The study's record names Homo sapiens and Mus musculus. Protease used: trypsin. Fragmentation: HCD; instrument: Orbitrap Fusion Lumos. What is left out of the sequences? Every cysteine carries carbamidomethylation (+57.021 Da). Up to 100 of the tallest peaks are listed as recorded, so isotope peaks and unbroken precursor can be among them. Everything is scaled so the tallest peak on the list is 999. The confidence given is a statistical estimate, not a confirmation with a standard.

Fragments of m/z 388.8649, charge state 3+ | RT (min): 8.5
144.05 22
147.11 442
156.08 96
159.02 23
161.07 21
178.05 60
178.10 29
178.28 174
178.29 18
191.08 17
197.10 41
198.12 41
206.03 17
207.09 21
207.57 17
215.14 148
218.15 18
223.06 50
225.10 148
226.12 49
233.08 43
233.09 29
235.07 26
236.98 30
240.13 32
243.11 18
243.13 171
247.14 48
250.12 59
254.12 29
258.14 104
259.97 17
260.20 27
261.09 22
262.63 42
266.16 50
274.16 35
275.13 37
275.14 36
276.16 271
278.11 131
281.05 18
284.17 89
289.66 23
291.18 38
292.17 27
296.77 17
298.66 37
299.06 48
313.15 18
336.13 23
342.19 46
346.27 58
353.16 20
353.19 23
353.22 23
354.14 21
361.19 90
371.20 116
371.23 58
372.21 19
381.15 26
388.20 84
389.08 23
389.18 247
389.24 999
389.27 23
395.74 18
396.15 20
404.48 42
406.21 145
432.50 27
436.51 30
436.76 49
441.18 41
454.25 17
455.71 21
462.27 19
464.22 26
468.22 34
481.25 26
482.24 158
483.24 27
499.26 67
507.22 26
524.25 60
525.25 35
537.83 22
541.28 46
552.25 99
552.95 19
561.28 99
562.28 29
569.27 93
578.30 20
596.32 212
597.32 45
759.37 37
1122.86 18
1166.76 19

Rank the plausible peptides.
1. KYNYPQSHK (99%)

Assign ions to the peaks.
y1+ = 147.11, y2-H2O+ = 266.16, b2-H2O+ = 274.16, b2-NH3+ = 275.14, y2+ = 284.17, y5-H2O++ = 289.66, b2+ = 292.17, y5++ = 298.66, int(PQS) = 313.15, int(QSH) = 353.16, y3-H2O+ = 353.19, y3+ = 371.20, y3+ M+1 = 372.21, int(YPQ) = 389.18, b3+ = 406.21, int(YNY) = 441.18, y4-H2O+ = 481.25, y4-NH3+ = 482.24, y4-NH3+ M+1 = 483.24, y4+ = 499.26, a4+ = 541.28, b4-NH3+ = 552.25, b4+ = 569.27, y5-H2O+ = 578.30, y5+ = 596.32, y5+ M+1 = 597.32, y6+ = 759.37

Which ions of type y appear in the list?
y1, y2, y3, y4, y5 and y6.

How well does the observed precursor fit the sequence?
The error is +0.4 ppm, given a calculated m/z of 388.8647.

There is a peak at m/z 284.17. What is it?
m/z 284.17, ion y2+, the last 2 residues (HK), charge 1+.

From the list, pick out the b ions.
b2, b3 and b4.